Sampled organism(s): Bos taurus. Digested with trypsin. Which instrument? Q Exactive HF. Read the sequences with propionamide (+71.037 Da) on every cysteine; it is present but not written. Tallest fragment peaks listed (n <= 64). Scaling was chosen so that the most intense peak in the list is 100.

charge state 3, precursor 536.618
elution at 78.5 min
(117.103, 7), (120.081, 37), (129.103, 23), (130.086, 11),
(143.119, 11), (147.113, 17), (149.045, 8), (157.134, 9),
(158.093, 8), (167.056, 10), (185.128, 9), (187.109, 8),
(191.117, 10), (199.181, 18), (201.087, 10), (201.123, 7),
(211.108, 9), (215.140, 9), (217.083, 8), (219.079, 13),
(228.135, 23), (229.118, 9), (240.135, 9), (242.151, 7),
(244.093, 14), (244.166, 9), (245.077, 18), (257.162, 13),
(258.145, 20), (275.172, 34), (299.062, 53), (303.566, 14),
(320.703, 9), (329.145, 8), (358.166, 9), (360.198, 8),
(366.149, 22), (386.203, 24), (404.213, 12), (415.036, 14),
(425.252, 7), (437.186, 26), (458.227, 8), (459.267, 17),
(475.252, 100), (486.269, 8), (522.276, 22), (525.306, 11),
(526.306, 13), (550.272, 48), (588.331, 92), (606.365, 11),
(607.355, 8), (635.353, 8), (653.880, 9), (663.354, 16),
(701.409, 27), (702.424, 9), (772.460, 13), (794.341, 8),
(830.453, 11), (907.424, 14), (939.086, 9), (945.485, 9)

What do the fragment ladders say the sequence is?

The precursor ion (m/z 536.618, charge 3+) has a neutral mass of 1606.832 Da.

In the y series, reading runs from the C-terminus and begins at water plus a proton (19.018):
y1 147.113: +128.095 = K
y2 275.172: +128.059 = Q
y3 404.213: +129.041 = E
y4 475.252: +71.039 = A
y5 588.331: +113.079 = L/I
y6 701.409: +113.078 = L/I
y7 830.453: +129.044 = E
y8 945.485: +115.032 = D
Final y -> MH+: 662.35 = residues not identified by this step

b series, read from the N-terminus, starting from a proton (1.007):
b? 366.149: +365.142 = residues not identified by this step
b? 437.186: +71.037 = A
b? 550.272: +113.086 = L/I
b? 663.354: +113.082 = L/I
b? 907.424: +244.070 = possibly D + E, or M(+15.99) + P (order not shown)

Partial sequence: <365.142>ALLDELLAEQK. Mass does not tell L from I, so L stands for either.

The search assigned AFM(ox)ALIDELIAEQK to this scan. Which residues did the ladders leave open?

AFM(ox) accounts for the 365.142 gap (calc. 365.141).
The whole peptide comes to 1606.828 Da, against 1606.832 measured.

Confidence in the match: 99%
Peaks accounted for:
imm(F)	120.081
y1-18	129.103
y1-17	130.086
y1	147.113
internal AL-28	157.134
internal AL	185.128
a2	191.117
internal AE	201.087
internal ID-28	201.123
internal DE-28	217.083
internal M(ox)A	219.079
internal ID	229.118
internal DE	245.077
y2-18	257.162
y2-17	258.145
y2	275.172
internal AEQ	329.145
b3	366.149
y3-18	386.203
y3	404.213
b4	437.186
y4-17	458.227
y4	475.252
b5-64	486.269
a5	522.276
b5	550.272
y5	588.331
b6	663.354
y6	701.409
y7	830.453
b8	907.424
y8	945.485